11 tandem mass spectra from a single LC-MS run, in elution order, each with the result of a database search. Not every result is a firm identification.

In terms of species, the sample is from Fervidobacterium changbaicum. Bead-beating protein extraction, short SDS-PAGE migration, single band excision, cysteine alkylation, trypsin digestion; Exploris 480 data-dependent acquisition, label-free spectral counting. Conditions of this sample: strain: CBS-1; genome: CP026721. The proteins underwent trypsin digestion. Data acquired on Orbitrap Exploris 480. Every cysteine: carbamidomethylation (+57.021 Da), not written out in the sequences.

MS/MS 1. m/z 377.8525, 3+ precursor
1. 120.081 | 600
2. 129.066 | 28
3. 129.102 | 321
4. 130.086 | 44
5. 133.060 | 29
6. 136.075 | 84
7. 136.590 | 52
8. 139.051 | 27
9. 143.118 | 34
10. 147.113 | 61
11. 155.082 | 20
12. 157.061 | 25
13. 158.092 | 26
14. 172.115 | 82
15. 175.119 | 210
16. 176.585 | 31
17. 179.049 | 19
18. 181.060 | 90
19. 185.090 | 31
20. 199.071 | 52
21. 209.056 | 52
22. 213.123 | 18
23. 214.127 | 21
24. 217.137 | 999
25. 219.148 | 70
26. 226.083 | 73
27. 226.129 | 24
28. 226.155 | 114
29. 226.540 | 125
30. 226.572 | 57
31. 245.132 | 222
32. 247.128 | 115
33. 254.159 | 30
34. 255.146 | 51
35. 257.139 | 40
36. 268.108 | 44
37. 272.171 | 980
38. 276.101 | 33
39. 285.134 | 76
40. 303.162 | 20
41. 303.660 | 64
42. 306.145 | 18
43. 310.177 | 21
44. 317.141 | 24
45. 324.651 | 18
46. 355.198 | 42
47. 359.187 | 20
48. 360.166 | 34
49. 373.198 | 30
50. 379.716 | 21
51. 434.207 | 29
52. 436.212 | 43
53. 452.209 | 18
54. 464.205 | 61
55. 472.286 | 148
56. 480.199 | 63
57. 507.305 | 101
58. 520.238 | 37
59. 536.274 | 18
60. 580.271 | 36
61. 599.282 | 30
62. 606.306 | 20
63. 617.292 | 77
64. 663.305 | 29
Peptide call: none found

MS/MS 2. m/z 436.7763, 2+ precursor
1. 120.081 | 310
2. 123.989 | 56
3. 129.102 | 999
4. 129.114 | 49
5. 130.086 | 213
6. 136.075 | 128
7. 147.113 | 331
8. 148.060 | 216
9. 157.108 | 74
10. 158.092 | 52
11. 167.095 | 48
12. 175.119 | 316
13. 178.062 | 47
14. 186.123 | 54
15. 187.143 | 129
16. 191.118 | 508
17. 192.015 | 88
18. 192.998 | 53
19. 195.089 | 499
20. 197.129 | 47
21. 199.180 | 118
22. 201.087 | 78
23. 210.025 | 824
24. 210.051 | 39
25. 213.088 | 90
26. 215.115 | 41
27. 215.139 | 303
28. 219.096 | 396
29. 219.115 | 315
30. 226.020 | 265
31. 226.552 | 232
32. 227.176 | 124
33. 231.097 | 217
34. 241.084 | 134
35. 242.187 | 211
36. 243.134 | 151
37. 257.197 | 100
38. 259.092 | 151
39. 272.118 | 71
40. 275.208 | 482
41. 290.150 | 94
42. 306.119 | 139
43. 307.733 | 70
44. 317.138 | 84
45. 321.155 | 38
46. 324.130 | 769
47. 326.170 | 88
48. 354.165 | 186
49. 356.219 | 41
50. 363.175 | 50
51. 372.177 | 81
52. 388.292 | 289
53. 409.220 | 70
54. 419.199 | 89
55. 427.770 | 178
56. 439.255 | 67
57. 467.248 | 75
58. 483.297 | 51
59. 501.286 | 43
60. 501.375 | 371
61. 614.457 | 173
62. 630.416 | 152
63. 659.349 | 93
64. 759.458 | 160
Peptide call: LEEILKK
Match confidence: 90%
Chemical formula: C40H73N9O12
Precursor error: +0.2 ppm
Species: Fervidobacterium changbaicum
Annotation: 129.10 -> y(1)-H2O | 130.09 -> y(1)-NH3 | 147.11 -> y(1) | 215.14 -> a(2) | 243.13 -> b(2) | 257.20 -> y(2)-H2O | 275.21 -> y(2) | 354.17 -> b(3)-H2O | 356.22 -> internal-EIL | 372.18 -> b(3) | 388.29 -> y(3) | 427.77 -> precursor-H2O^2+ | 467.25 -> b(4)-H2O | 501.38 -> y(4) | 630.42 -> y(5) | 759.46 -> y(6)

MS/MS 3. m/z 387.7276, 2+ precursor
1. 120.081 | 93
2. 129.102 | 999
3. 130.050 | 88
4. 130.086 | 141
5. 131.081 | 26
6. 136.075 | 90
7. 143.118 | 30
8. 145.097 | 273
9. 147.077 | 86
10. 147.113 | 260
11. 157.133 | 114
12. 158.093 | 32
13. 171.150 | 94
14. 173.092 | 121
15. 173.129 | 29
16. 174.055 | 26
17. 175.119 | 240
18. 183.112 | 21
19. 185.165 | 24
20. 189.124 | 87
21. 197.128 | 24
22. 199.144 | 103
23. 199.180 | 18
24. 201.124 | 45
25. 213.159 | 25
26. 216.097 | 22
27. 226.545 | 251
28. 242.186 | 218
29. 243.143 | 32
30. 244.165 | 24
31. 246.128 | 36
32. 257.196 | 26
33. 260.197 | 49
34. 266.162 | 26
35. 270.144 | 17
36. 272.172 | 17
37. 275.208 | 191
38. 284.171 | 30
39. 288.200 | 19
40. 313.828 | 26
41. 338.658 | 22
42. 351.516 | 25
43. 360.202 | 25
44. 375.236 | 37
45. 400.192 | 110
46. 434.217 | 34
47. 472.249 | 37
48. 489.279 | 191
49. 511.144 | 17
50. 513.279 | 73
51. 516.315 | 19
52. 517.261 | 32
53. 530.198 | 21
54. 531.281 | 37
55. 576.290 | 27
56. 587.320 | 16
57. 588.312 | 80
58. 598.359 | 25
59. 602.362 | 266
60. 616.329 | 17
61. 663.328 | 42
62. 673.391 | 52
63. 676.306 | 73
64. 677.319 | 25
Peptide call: TAINSLR
Match confidence: 50%
Alternatives: TAINSIR, 50%
Leucine and isoleucine cannot be told apart here.
Annotation for the first candidate: 145.10 -> a(2) | 158.09 -> y(1)-NH3 | 173.09 -> b(2) | 175.12 -> y(1) | 288.20 -> y(2) | 375.24 -> y(3) | 472.25 -> y(4)-NH3 | 489.28 -> y(4) | 602.36 -> y(5) | 673.39 -> y(6)

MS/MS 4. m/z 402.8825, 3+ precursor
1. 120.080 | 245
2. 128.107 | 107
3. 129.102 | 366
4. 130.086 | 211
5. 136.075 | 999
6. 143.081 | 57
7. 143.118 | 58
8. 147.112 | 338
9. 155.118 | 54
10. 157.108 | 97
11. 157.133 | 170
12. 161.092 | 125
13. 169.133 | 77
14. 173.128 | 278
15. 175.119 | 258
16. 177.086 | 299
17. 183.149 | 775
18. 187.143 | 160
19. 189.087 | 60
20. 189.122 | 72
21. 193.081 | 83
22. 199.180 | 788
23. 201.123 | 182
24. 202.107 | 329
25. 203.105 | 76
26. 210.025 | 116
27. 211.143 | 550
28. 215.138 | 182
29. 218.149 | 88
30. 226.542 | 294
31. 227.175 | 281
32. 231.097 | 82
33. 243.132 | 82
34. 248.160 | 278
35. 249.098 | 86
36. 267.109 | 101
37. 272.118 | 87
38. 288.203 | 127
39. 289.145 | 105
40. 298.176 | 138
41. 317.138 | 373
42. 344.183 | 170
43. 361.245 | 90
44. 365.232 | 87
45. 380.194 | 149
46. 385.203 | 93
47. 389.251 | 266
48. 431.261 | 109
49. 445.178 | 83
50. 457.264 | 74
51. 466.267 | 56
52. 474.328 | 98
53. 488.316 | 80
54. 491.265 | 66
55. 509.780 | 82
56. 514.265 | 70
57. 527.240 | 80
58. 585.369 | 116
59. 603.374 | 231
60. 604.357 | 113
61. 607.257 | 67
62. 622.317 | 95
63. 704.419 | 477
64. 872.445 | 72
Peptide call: not identified

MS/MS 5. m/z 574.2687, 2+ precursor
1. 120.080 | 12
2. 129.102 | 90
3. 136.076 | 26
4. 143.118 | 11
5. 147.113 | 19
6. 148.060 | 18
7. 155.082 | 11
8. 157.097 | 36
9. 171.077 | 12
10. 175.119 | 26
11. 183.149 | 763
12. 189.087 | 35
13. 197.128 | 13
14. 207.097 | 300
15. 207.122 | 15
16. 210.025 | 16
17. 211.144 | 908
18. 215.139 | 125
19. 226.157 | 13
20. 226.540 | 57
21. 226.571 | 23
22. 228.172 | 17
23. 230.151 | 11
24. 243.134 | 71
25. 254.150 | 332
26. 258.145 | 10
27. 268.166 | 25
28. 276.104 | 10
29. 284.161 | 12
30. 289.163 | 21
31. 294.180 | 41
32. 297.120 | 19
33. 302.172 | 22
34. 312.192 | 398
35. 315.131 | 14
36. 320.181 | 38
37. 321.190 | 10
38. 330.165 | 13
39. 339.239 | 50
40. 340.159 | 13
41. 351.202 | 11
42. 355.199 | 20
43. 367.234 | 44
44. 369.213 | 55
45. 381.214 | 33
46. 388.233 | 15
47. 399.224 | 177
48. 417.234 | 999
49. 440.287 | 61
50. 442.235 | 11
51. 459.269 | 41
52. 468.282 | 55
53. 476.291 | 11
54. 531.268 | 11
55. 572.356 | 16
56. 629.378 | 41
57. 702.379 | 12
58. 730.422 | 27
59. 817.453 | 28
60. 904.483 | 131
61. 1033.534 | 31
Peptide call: no confident match

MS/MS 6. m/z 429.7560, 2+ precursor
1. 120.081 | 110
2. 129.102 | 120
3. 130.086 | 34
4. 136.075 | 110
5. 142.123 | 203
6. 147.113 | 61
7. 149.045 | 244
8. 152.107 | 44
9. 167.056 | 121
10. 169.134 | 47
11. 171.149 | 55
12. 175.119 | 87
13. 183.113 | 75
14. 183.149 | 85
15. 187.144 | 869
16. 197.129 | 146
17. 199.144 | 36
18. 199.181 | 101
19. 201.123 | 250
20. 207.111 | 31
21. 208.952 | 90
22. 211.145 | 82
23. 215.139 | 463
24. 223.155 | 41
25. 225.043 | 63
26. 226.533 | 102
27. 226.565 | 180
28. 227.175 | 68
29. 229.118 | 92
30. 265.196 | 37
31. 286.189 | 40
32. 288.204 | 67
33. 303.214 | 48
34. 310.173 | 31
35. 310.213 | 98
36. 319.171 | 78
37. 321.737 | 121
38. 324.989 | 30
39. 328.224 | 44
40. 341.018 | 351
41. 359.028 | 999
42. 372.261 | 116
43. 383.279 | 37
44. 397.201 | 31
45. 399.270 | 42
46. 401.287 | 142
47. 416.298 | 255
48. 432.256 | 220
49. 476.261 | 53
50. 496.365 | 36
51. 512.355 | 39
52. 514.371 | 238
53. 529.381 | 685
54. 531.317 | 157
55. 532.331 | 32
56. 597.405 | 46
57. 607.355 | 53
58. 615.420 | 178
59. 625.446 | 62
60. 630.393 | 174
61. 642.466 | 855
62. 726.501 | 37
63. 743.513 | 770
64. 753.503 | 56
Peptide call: EVVVLSGR
Match confidence: 70%
Annotation: 175.12 -> y(1) | 201.12 -> a(2) | 229.12 -> b(2) | 310.17 -> b(3)-H2O | 319.17 -> y(3) | 432.26 -> y(4) | 630.39 -> y(6)
Looks chimeric with: ITIILRK (2+, m/z 428.80): 147.11 -> y(1) | 215.14 -> b(2) | 303.21 -> y(2) | 328.22 -> b(3) | 416.30 -> y(3) | 529.38 -> y(4) | 642.47 -> y(5) | 743.51 -> y(6)

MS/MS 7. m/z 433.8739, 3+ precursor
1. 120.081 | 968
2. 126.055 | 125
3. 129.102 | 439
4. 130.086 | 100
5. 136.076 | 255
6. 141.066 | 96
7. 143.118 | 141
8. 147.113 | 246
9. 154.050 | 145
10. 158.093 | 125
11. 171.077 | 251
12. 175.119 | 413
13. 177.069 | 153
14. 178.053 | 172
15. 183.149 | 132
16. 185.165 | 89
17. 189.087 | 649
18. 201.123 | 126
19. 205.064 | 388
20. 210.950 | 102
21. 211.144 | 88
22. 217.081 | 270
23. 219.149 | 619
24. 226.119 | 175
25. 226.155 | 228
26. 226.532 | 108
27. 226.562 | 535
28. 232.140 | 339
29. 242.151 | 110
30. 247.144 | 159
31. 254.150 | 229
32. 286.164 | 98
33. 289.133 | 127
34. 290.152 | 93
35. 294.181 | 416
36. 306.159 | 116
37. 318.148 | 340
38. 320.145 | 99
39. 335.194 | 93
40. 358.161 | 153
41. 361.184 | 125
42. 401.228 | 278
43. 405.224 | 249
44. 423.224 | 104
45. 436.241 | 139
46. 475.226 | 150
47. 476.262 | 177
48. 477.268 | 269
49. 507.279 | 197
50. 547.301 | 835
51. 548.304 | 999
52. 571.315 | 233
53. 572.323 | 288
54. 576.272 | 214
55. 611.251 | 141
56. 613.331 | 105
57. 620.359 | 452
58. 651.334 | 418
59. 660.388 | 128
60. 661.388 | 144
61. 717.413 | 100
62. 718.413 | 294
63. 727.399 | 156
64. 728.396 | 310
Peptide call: HESWALTGADGR
Match confidence: 55%
Annotation: 158.09 -> y(1)-NH3 | 175.12 -> y(1) | 232.14 -> y(2) | 475.23 -> y(5) | 576.27 -> y(6) | 611.25 -> b(5)
Looks chimeric with: M(ox)GIAAVMR (2+, m/z 432.72): 205.06 -> b(2) | 306.16 -> y(2) | 318.15 -> b(3) | 405.22 -> y(3) | 476.26 -> y(4) | 547.30 -> y(5) | 660.39 -> y(6)

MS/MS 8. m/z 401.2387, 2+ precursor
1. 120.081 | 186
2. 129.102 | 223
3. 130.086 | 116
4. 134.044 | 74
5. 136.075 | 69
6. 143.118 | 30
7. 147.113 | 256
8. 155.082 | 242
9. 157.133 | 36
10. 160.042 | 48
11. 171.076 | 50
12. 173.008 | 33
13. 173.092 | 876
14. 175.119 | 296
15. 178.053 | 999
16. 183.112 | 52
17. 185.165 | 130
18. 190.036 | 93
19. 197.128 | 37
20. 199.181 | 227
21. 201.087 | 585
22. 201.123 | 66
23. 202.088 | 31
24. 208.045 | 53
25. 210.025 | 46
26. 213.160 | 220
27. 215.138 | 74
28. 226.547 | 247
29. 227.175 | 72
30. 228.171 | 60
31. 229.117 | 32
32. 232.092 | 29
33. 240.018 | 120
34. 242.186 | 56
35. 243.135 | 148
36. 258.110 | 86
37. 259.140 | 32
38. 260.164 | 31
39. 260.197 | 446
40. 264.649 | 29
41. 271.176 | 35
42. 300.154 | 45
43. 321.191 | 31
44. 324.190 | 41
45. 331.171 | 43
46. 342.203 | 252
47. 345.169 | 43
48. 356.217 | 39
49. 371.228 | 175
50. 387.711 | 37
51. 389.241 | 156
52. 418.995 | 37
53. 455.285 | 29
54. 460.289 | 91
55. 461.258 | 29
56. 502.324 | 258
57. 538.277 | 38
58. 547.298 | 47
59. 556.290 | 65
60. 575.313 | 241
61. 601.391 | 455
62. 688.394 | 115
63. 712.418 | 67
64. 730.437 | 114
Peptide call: AEVLELK
Match confidence: 95%
Chemical formula: C36H64N8O12
Precursor error: -1.9 ppm
Species: Fervidobacterium changbaicum
Annotation: 129.10 -> y(1)-H2O | 130.09 -> y(1)-NH3 | 147.11 -> y(1) | 173.09 -> a(2) | 201.09 -> b(2) | 242.19 -> y(2)-H2O | 260.20 -> y(2) | 300.15 -> b(3) | 324.19 -> internal-EVL-H2O | 342.20 -> internal-EVL | 356.22 -> internal-LEL | 371.23 -> y(3)-H2O | 389.24 -> y(3) | 455.29 -> internal-VLEL | 502.32 -> y(4) | 601.39 -> y(5) | 712.42 -> y(6)-H2O | 730.44 -> y(6)

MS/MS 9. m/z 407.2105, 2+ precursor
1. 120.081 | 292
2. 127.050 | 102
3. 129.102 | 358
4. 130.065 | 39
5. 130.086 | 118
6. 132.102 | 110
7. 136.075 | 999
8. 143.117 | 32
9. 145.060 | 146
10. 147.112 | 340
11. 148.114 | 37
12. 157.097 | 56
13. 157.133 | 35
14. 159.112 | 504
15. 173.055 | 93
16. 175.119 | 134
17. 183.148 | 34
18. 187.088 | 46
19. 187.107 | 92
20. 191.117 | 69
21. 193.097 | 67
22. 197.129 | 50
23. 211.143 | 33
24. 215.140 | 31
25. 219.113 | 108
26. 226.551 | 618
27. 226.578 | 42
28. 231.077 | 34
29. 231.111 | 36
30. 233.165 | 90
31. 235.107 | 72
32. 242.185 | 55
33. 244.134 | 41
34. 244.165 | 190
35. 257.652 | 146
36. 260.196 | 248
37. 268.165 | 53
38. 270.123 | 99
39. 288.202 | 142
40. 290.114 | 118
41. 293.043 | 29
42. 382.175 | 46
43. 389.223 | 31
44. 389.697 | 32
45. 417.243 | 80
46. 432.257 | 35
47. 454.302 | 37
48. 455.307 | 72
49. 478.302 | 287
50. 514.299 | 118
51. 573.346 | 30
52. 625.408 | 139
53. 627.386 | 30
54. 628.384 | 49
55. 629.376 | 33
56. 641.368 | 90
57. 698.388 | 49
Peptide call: DGYAFIK
Match confidence: 80%
Annotation: 120.08 -> imm(F) | 129.10 -> y(1)-H2O | 130.09 -> y(1)-NH3 | 136.08 -> imm(Y) | 145.06 -> a(2) | 147.11 -> y(1) | 148.11 -> y(1) M+1 | 173.06 -> b(2) | 242.19 -> y(2)-H2O | 260.20 -> y(2) | 382.18 -> internal-YAF | 478.30 -> y(4) | 641.37 -> y(5) | 698.39 -> y(6)

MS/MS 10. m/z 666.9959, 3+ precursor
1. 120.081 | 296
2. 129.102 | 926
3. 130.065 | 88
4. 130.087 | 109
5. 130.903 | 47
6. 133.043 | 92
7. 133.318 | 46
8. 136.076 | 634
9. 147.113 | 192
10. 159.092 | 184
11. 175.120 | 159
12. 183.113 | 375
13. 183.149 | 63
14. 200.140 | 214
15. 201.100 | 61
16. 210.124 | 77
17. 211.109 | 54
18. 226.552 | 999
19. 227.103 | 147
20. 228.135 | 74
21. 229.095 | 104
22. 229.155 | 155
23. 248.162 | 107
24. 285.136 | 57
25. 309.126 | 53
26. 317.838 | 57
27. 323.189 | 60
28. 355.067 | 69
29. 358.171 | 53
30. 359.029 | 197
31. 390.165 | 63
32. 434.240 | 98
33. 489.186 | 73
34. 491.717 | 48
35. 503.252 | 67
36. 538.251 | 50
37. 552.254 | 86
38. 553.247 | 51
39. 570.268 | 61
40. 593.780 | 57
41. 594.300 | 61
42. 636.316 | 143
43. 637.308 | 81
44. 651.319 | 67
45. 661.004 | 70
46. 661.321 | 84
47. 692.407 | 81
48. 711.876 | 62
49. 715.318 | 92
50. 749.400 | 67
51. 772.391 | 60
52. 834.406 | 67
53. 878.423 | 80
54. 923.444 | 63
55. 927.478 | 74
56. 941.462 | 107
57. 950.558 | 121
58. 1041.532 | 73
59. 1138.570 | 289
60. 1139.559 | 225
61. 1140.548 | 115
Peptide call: QVNNNYKPEYLAMWTK
Match confidence: 99%
Chemical formula: C91H135N23O26S
Precursor error: -0.5 ppm
Species: Fervidobacterium changbaicum
Annotation: 129.10 -> y(1)-H2O | 130.09 -> y(1)-NH3 | 136.08 -> imm(Y) | 147.11 -> y(1) | 159.09 -> imm(W) | 200.14 -> a(2) | 210.12 -> b(2)-H2O | 211.11 -> b(2)-NH3 | 228.14 -> b(2) | 248.16 -> y(2) | 390.17 -> internal-PEY | 434.24 -> y(3) | 503.25 -> internal-PEYL | 552.25 -> b(5)-H2O | 553.25 -> b(5)-NH3 | 570.27 -> b(5) | 636.32 -> y(5) | 661.00 -> precursor-H2O^3+ | 661.32 -> precursor-NH3^3+ | 715.32 -> b(6)-H2O | 749.40 -> y(6) | 772.39 -> y(12)^2+ | 941.46 -> b(8)-NH3 | 1138.57 -> y(9)

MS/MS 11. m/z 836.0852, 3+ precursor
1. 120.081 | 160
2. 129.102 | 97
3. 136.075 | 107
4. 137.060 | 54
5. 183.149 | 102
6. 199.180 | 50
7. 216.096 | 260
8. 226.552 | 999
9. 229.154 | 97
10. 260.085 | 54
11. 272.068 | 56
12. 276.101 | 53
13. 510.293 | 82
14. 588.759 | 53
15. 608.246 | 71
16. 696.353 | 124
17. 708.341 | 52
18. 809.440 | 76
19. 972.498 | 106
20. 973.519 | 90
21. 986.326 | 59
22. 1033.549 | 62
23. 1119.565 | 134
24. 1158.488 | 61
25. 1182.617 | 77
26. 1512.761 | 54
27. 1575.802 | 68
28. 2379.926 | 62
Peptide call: TNLDTEKEPM(ox)VLFYLGEISYK
Match confidence: 90%
Chemical formula: C114H176N24O37S
Precursor error: -0.4 ppm
Species: Fervidobacterium changbaicum
Annotation: 120.08 -> imm(F) | 129.10 -> y(1)-H2O | 136.08 -> imm(Y) | 216.10 -> b(2) | 510.29 -> y(4) | 696.35 -> y(6) | 809.44 -> y(7) | 972.50 -> y(8) | 1119.57 -> y(9) | 1158.49 -> b(10)-NH3 | 1575.80 -> y(13)